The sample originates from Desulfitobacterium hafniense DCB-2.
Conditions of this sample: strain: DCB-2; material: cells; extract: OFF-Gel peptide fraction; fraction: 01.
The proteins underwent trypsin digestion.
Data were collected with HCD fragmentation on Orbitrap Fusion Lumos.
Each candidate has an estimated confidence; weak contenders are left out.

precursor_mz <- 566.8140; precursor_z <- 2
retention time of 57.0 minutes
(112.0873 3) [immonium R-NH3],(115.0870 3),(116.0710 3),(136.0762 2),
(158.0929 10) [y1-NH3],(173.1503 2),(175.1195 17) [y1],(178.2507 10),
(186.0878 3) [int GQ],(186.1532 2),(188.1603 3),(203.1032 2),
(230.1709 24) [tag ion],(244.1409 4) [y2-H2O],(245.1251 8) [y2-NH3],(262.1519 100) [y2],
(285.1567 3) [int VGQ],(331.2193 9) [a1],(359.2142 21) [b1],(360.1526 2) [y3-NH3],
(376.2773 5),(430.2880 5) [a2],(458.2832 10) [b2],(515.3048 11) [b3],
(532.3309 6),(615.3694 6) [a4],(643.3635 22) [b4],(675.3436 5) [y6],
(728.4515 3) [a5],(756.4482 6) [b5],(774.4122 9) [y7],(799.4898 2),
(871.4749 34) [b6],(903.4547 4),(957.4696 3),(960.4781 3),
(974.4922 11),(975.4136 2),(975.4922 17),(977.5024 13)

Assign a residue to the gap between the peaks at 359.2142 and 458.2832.
It works out to 99.0690, which fits valine (V) (residue mass 99.0684).

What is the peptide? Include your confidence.
(+229.16)-EVGQLDSR
Match confidence: 0.99
Next best: -

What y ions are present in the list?
y1, y2, y6 and y7.

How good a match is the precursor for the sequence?
Taking 566.8116 as the calculated m/z, the error equals +4.2 ppm.

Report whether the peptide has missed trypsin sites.
Missed sites: 0.

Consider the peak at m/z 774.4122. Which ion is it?
Identity of m/z 774.4122: y7 - the last 7 residues (VGQLDSR), charge 1+.